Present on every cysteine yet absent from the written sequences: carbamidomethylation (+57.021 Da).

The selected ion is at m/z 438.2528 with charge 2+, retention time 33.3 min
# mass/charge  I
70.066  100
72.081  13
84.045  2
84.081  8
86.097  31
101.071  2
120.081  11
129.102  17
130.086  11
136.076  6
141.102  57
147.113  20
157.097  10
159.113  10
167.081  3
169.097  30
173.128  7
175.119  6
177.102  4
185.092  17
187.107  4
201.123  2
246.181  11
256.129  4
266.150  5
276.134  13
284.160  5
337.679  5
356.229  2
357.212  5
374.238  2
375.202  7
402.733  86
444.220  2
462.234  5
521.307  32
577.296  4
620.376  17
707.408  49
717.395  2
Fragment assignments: 70.066 Imm-P | 72.081 Imm-V | 84.045 Imm-Q-NH3 | 84.081 Imm-K-NH3 | 101.071 Imm-Q | 120.081 Imm-F | 129.102 y1-H2O | 130.086 y1-NH3 | 141.102 a2 | 147.113 y1 | 157.097 internal PS-CO | 159.113 internal SV-CO | 167.081 internal PS-H2O | 169.097 b2 | 185.092 internal PS | 187.107 internal SV | 246.181 y2 | 256.129 b3 | 266.150 internal PSV-H2O | 276.134 internal FQ | 284.160 internal PSV | 356.229 y3-H2O | 357.212 y3-NH3 | 374.238 y3 | 375.202 internal VFQ | 402.733 y7²⁺ | 462.234 internal SVFQ | 521.307 y4 | 620.376 y5 | 707.408 y6
Peptide: APSVFQVK
Posterior probability: 0.99
Runners-up: none found
Modifications: none; Precursor error: -0.2 ppm; Intensity explained: 89%; Bonds covered: 7 of 7; Measured neutral mass: 874.491 Da

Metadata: Proteolytic enzyme: trypsin. Source instrument: Q Exactive HF.